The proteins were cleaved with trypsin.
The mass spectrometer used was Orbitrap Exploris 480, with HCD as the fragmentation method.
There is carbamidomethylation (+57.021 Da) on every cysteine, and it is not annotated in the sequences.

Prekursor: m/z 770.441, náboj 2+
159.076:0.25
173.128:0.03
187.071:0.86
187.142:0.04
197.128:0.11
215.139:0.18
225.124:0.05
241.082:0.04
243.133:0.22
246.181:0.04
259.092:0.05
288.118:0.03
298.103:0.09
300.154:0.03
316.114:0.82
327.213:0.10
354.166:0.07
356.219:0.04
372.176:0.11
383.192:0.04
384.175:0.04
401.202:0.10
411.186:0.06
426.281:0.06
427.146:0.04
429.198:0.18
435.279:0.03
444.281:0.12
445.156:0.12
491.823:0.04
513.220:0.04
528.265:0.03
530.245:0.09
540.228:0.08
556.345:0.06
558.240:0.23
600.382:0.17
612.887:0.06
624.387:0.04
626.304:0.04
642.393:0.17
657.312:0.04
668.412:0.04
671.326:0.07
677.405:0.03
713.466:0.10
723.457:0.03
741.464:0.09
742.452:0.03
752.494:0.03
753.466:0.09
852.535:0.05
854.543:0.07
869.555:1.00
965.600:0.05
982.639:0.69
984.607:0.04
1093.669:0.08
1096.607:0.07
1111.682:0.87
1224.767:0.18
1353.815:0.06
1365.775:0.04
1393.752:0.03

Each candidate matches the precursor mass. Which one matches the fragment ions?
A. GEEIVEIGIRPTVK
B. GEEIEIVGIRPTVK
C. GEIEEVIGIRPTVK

Option: B; peptide: GEEIEIVGIRPTVK.

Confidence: near certain
Ion assignments:
  869.555 y8
  1111.682 y10
  187.071 b2
  316.114 b3
  982.639 y9
  159.076 a2
  558.240 b5
  243.133 internal EI
  429.198 b4
  1224.767 y11
  215.139 internal EI-28
  600.382 y5
  444.281 y4
  372.176 internal EEI
  713.466 y6
  327.213 internal GIR
  401.202 a4
  298.103 b3-18
  530.245 a5
  753.466 y7-17
  540.228 b5-18
  1093.669 y10-18
  1096.607 b10
  671.326 b6
  354.166 internal EEI-18
  426.281 y8-18^2
  411.186 b4-18
  612.887 y11^2
  1353.815 y12
  556.345 y10^2
  225.124 internal EI-18
  259.092 internal EE
  852.535 y8-17
  491.823 y9^2
  356.219 internal IEI
  246.181 y2
  241.082 internal EE-18
  677.405 y12^2
  288.118 a3
  435.279 y8^2